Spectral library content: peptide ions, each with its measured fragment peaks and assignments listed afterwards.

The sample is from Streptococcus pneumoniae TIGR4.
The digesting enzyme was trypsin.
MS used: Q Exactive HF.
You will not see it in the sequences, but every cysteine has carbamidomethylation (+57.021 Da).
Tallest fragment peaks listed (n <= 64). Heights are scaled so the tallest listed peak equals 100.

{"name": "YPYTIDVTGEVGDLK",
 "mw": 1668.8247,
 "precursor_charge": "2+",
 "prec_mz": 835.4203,
 "ions": {"132.56": 15,"136.07": [100, "imm(Y)"],"147.11": [28, "y1"],"233.13": [92, "a2"],"260.20": [36, "y2"],"261.12": [58, "b2"],"343.16": 17,"344.16": [36, "int PYT-H2O"],"362.17": [36, "int PYT"],"432.24": [29, "y4"],"531.31": [17, "y5"],"559.24": 17,"590.27": 18,"717.38": [22, "y7"],"818.41": [33, "y8"],"932.44": 20,"1032.53": [36, "y10"],"1145.59": [21, "y11"],"1246.66": [19, "y12"],"1247.62": 22,"1317.67": 16,"1570.80": 16}}
Probability: 99%

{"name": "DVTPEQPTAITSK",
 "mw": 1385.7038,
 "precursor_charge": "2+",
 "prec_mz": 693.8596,
 "ions": {"129.10": [10, "y1-H2O"],"181.10": 11,"187.11": [100, "a2"],"199.11": [27, "int TP"],"215.10": [59, "b2"],"227.10": [40, "int PE"],"234.14": [15, "y2"],"316.15": [12, "b3"],"335.19": [36, "y3"],"355.16": [50, "int PEQ"],"383.23": [14, "int PTAI"],"448.26": 13,"519.30": 11,"536.29": [16, "y10²⁺"],"647.63": 10,"717.41": [81, "y7"],"827.47": [10, "y8-H2O"],"828.44": [24, "y8-NH3"],"974.50": [12, "y9"],"1071.58": [33, "y10"],"1072.54": 19}}
Probability: 99%